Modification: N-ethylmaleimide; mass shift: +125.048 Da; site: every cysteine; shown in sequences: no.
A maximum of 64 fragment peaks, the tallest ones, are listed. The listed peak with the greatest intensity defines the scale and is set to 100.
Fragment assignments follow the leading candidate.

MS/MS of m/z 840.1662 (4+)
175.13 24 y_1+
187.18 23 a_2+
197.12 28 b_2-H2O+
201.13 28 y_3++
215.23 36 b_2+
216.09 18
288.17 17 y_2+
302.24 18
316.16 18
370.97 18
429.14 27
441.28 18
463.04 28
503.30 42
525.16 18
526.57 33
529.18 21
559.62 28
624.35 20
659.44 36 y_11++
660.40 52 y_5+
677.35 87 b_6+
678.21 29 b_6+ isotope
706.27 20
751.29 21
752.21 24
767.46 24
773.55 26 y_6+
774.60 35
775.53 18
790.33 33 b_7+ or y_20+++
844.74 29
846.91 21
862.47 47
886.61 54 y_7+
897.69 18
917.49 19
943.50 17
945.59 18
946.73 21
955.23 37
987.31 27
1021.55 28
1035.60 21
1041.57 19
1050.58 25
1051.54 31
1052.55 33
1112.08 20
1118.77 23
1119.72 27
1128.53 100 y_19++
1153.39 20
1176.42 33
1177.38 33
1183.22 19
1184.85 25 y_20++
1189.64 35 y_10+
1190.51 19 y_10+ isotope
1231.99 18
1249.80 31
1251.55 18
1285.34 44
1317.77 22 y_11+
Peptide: (ac)-TAFDEAIAELDTLNEDSYKDSTLIMQLLR
Probability correct: 0.85
Mass error: +0.7 ppm
Backbone bonds with an ion: 12 of 28
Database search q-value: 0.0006
Precursor neutral mass: 3356.636 Da

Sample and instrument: Organisms in this study: Homo sapiens and Mus musculus. Conditions of this sample: extract: in-gel tryptic digest. Digestion enzyme: trypsin. Instrument: Orbitrap Fusion Lumos (fragmentation by HCD). MS2 resolution: low (0.5 m/z tolerance).